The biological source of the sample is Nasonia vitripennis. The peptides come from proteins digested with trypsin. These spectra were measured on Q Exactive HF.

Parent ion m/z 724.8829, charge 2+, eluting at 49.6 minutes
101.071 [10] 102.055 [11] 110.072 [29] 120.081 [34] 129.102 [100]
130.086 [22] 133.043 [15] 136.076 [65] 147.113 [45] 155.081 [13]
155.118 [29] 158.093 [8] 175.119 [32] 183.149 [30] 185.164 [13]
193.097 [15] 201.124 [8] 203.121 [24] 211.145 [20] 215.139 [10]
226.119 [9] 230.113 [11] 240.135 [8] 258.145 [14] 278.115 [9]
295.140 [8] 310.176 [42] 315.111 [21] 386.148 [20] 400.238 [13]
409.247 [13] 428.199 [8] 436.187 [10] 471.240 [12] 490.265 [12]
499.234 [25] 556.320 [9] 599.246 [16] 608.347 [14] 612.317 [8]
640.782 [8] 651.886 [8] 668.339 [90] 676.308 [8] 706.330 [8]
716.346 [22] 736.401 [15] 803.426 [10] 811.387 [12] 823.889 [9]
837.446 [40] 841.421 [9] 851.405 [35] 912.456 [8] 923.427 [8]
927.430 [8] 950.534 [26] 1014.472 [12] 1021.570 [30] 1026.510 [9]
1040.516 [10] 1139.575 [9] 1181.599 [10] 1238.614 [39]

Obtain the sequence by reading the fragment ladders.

Neutral mass 1447.751 Da (precursor m/z 724.8829, 2+).

Beginning at water plus a proton (19.018), read the y ions from the C-terminus:
y1 147.113: +128.095 = K
y2 310.176: +163.063 = Y
y3 409.247: +99.071 = V
y5 608.347: +199.100 = a gap that may be A + Q (this step gives no order)
y6 736.401: +128.054 = Q
y7 837.446: +101.045 = T
y8 950.534: +113.088 = L/I
y9 1021.570: +71.036 = A
y10 1181.599: +160.029 = C(+57.02)
y11 1238.614: +57.015 = G
From the last y ion to the whole peptide (MH+): 210.14 = a gap that may be L/I + P (this step gives no order)

b series | from N-terminus | start H+ (1.007):
b2 211.145: +210.138 = a gap that may be L/I + P (this step gives no order)
b4 428.199: +217.054 = a gap that may be C(+57.02) + G (this step gives no order)
b5 499.234: +71.035 = A
b6 612.317: +113.083 = L/I
b8 841.421: +229.104 = a gap that may be Q + T (this step gives no order)
b9 912.456: +71.035 = A
b10 1040.516: +128.060 = Q
b11 1139.575: +99.059 = V
Difference between MH+ less water and the last b ion: 291.17 = a gap that may be K + Y (this step gives no order)

What the steps support is [210.138 Da]GC[Carbamidomethyl]ALTQAQVYK; they leave the rest open. L is written for L/I.

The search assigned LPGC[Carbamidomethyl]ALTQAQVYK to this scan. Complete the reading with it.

LP weighs 210.137, for the gap of 210.138.
Total: 1447.749 Da calculated, 1447.751 Da from the precursor.

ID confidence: high
Ions assigned: 101.071 is immonium Q, 129.102 is y1-H2O, 130.086 is y1-NH3, 133.043 is immonium C(cam), 136.076 is immonium Y, 147.113 is y1, 155.081 is int. PG, 183.149 is a2, 211.145 is b2, 215.139 is int. LT, 230.113 is int. TQ, 310.176 is y2, 315.111 is int. PGC[Carbamidomethyl], 386.148 is int. PGC[Carbamidomethyl]A, 409.247 is y3, 428.199 is b4, 471.240 is a5, 499.234 is b5, 608.347 is y5, 612.317 is b6, 668.339 is y12^2, 736.401 is y6, 837.446 is y7, 841.421 is b8, 912.456 is b9, 950.534 is y8, 1021.570 is y9, 1040.516 is b10, 1139.575 is b11, 1181.599 is y10, 1238.614 is y11
Probable co-eluting peptide: FRDVFADYC[Carbamidomethyl]EK (2+, m/z 725.33): 436.187 is y3, 599.246 is y4, 851.405 is b7, 1014.472 is b8